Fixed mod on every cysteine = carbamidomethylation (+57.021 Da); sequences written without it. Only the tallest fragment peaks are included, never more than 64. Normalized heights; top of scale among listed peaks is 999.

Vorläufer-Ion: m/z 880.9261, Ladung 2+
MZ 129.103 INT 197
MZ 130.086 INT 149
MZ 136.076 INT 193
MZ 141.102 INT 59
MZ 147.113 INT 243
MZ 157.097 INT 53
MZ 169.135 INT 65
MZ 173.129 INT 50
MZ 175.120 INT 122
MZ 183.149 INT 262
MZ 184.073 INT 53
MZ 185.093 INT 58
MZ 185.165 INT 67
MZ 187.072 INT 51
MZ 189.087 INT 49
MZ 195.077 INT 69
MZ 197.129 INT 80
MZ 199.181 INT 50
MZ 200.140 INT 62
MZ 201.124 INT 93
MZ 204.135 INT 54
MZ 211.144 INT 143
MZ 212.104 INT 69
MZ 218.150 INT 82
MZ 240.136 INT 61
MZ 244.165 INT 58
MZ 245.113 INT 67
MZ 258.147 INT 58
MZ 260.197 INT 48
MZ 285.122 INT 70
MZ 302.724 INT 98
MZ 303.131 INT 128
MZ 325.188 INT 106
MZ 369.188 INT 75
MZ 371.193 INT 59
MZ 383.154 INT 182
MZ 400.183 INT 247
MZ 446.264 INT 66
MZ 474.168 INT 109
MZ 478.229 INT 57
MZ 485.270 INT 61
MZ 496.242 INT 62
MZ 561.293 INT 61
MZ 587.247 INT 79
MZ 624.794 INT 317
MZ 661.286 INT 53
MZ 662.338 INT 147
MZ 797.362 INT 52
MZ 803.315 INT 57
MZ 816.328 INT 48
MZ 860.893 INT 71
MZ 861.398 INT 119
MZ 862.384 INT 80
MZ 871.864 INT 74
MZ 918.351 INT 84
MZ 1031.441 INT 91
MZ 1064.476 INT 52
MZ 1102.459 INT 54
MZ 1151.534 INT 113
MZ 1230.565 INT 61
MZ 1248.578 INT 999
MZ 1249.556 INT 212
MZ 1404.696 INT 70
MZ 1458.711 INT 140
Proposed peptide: TSNPLPSCEITDDLAK [confident, 99%]
Mods: only the fixed ones
Mass error: +4.4 ppm
Bond coverage: 10 of 15
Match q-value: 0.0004
Source protein: Xylosyltransferase sqv-6 (sqv-6, Q965Q8)
Protein's organism: Caenorhabditis elegans
Labelled peaks:
m/z 129.103: y1-H2O+
m/z 130.086: y1-NH3+
m/z 147.113: y1+
m/z 157.097: internal PS-CO
m/z 183.149: internal PL-CO
m/z 185.093: internal PS
m/z 189.087: b2+
m/z 200.140: y2-H2O+
m/z 201.124: y2-NH3+
m/z 211.144: internal PL
m/z 212.104: internal NP
m/z 218.150: y2+
m/z 285.122: b3-H2O+
m/z 303.131: b3+
m/z 325.188: internal NPL
m/z 383.154: b4-NH3+
m/z 400.183: b4+
m/z 446.264: y4+
m/z 474.168: internal PSCE
m/z 496.242: b5-NH3+
m/z 561.293: y5+
m/z 587.247: internal PSCEI
m/z 624.794: y11++
m/z 662.338: y6+
m/z 1151.534: y10+
m/z 1230.565: y11-H2O+
m/z 1248.578: y11+
m/z 1458.711: y13+

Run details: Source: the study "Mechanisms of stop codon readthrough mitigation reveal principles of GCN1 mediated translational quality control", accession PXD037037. Species in the dataset: Caenorhabditis elegans and Homo sapiens. Digest: trypsin. Acquisition details: instrument Q Exactive HF, fragmentation HCD.